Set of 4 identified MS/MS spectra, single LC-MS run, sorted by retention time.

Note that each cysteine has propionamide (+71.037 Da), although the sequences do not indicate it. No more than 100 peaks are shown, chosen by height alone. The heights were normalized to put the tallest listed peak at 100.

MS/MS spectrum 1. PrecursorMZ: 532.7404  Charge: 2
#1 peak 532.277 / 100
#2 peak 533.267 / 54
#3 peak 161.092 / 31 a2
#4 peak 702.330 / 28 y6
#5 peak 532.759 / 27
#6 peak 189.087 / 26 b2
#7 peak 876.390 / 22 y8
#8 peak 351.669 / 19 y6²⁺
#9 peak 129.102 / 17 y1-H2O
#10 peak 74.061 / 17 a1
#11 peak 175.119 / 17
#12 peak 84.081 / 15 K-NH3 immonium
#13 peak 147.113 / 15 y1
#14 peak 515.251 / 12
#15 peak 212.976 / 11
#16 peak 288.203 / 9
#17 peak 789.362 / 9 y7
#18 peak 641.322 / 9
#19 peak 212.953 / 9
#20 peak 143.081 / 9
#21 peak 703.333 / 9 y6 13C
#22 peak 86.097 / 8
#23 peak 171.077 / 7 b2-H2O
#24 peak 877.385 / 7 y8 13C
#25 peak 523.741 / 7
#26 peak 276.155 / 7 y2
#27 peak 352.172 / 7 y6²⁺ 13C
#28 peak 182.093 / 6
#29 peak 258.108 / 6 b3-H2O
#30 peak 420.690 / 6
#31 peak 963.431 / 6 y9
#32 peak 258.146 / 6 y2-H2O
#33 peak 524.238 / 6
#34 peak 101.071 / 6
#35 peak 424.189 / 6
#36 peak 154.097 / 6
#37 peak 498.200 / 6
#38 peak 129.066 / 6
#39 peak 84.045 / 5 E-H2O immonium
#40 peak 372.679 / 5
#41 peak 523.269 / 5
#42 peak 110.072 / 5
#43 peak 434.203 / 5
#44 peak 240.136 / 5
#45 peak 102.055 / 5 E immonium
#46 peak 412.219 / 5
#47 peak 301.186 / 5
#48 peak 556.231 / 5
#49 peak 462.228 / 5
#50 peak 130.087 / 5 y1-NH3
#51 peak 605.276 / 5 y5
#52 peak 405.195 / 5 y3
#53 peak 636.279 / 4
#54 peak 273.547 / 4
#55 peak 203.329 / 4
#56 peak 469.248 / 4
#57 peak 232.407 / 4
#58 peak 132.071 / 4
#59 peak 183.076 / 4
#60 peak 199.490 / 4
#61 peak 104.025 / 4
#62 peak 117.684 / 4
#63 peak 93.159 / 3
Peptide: TSSSPAEEEK
Confidence: secure, 99%
Other candidates: none
Elemental formula: C42H69N11O21 | Intensity explained: 41% | Observed mass: 1063.466 Da

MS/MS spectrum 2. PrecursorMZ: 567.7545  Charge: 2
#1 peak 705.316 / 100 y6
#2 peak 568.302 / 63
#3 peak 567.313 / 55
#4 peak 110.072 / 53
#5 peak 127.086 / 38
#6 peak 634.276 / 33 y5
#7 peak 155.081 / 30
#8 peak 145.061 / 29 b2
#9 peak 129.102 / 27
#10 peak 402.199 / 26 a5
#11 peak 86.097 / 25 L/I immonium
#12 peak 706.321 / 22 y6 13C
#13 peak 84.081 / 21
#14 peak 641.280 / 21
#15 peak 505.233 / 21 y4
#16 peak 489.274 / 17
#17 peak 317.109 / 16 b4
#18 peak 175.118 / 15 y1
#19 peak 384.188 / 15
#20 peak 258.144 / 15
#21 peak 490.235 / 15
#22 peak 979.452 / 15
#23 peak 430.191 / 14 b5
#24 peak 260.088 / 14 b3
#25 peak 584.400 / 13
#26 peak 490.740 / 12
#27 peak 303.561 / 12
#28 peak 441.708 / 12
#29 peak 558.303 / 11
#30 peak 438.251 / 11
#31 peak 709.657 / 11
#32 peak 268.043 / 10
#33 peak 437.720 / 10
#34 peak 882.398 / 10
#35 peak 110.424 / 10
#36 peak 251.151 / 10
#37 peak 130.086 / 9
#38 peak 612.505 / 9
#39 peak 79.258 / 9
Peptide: SGDGLAEENSR
Confidence: secure, 99%
Other candidates: none
Elemental formula: C43H71N15O21 | Intensity explained: 37% | Observed mass: 1133.494 Da

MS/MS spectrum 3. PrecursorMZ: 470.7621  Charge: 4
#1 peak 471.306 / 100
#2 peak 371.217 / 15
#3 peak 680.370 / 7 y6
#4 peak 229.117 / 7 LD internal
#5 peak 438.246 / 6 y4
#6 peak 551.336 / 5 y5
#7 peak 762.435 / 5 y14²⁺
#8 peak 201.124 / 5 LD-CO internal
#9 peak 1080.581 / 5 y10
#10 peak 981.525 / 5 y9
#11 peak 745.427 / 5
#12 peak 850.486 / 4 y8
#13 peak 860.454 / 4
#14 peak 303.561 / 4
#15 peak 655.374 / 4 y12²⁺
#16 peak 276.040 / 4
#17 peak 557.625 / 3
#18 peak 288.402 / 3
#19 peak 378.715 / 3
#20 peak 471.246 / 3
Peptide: GALDTLTKVMAVELGPHK
Confidence: probable, 90%
Other candidates: none
Elemental formula: C83H142N22O25S | Intensity explained: 27% | Observed mass: 1879.019 Da

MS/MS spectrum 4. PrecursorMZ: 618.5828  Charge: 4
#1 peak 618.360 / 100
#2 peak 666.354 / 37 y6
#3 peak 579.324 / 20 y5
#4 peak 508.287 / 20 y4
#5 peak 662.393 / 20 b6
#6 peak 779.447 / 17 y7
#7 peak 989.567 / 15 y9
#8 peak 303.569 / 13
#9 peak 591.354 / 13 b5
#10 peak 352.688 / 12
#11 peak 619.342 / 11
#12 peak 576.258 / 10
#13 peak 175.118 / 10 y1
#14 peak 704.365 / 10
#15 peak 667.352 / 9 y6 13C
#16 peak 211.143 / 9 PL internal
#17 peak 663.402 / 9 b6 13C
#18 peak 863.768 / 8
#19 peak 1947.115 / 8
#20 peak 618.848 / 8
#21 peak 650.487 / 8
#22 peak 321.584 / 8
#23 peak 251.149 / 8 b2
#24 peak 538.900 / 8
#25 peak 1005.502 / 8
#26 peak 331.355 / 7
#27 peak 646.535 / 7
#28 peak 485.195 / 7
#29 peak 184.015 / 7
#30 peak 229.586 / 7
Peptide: IHQVLAPSCLDSFPLLSAYVAR
Confidence: probable, 90%
Other candidates: none
Elemental formula: C113H179N29O31S | Intensity explained: 43% | Observed mass: 2470.302 Da

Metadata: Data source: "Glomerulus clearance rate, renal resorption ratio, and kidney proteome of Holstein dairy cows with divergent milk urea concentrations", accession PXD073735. Sampled organism(s): Bos taurus. Recorded for this sample: strain: German Holstein; material: kidney cortex and medulla; medium: total mixed ration, 15% crude protein. The proteins were cleaved with trypsin. Which instrument? Q Exactive HF.